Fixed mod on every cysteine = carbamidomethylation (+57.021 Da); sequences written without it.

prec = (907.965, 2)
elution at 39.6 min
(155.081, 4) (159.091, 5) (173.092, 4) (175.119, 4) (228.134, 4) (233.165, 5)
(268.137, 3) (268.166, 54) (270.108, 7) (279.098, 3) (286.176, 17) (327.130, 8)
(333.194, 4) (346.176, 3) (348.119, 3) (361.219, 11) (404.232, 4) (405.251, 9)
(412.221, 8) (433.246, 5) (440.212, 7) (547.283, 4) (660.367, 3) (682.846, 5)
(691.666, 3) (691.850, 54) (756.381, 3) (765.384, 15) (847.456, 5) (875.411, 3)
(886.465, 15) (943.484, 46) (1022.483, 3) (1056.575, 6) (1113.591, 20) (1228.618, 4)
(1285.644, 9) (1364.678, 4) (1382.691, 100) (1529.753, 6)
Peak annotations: 155.081 -> b2-H2O, 173.092 -> b2, 175.119 -> y1, 228.134 -> int. GIG, 268.166 -> b3-H2O, 270.108 -> int. PGD, 286.176 -> b3, 327.130 -> int. PGDG, 361.219 -> y3, 405.251 -> a4, 433.246 -> b4, 440.212 -> int. PGDGI, 547.283 -> y5, 660.367 -> y6, 682.846 -> y14-H2O²⁺, 691.850 -> y14²⁺, 756.381 -> y15-H2O²⁺, 765.384 -> y15²⁺, 886.465 -> y8, 943.484 -> y9, 1056.575 -> y10, 1113.591 -> y11, 1228.618 -> y12, 1285.644 -> y13, 1364.678 -> y14-H2O, 1382.691 -> y14, 1529.753 -> y15
Putative peptide: ATLFPGDGIGPEIADSVR (confidence 0.99)
PTMs: none
Elemental formula: C80H127N21O27
Explained intensity: 90%
Order not shown by the fragments: A1-T2, P11-E12, A14-D15, S16-V17

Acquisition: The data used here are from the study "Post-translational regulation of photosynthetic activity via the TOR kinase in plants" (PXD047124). The sample material stems from Nicotiana benthamiana. Recorded for this sample: material: leaf; treatment: biotin labelling; time: 30 min; extract: streptavidin enrichment of biotinylated proteins. The proteins had been digested by trypsin. Fragmentation was carried out by HCD, with Q Exactive as the instrument.